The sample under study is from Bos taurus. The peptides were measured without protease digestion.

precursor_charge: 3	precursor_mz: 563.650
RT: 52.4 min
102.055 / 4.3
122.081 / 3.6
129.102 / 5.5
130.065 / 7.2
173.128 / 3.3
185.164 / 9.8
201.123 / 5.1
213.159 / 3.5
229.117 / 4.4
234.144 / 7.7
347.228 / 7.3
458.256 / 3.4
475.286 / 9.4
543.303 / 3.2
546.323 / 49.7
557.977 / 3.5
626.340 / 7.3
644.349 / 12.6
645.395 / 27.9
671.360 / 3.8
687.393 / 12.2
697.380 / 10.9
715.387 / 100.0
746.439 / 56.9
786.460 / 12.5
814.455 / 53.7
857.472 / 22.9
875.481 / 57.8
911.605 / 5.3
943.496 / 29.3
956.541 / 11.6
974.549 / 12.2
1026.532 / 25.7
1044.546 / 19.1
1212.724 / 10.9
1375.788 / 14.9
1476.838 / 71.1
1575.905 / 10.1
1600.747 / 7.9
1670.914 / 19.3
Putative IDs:
1) LRSWTAVETVAQISK (very strong)
Mods: none; Formula: C75H125N21O23; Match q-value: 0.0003; Neutral mass: 1687.928 Da
Assignments:
234.144  y2+ +SK
347.228  y3+ +I
475.286  y4+ +Q
546.323  y5+ +A
645.395  y6+ +V
746.439  y7+ +T
875.481  y8+ +E
974.549  y9+ +V
543.303  b4+
644.349  b5+ +T
715.387  b6+ +A
814.455  b7+ +V
943.496  b8+ +E
1044.546  b9+ +T
129.102  y1-H2O+
458.256  y4-NH3+
857.472  y8-H2O+
956.541  y9-H2O+
626.340  b5-H2O+
697.380  b6-H2O+
1026.532  b9-H2O+
687.393  a6+
786.460  a7+
557.977  parent-NH3+++
173.128  int(TV-CO)
201.123  int(TV)
229.117  int(VE)
102.055  imm E